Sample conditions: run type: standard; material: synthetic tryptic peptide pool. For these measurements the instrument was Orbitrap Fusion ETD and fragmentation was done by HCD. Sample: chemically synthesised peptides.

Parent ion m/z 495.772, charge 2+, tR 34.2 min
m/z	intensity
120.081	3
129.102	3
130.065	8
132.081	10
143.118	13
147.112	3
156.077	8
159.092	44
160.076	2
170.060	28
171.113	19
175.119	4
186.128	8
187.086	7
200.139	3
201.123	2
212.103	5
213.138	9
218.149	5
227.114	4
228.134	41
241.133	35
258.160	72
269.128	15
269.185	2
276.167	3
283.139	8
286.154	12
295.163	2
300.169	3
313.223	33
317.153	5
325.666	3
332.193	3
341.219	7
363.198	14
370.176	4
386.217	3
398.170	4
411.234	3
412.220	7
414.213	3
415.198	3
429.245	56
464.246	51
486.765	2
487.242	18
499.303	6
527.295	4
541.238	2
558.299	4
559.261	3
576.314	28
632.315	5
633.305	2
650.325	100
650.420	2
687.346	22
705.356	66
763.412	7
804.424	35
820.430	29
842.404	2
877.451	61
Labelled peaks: 175.119 = y1 +R, 276.167 = y2 +T, 363.198 = y3 +S, 464.246 = y4 +T, 650.325 = y5 +W, 325.666 = y5^2, 763.412 = y6 +L, 820.430 = y7 +G, 877.451 = y8 +G, 171.113 = b2 +LG, 228.134 = b3 +G, 341.219 = b4 +L, 527.295 = b5 +W, 258.160 = y2-H2O, 632.315 = y5-H2O, 317.153 = y5-NH3^2, 143.118 = a2, 200.139 = a3, 313.223 = a4, 499.303 = a5, 486.765 = precursor-H2O^2, 300.169 = internal-LW, 414.213 = internal-GGLW, 159.092 = Imm-W
Peptide call: LGGLWTSTR
Confidence: very strong
Other contenders: none close
Mods: none | Molecular formula: C44H71N13O13 | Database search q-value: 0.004 | Cleavage: one end was not made by the enzyme | Residues whose order the peaks leave open: none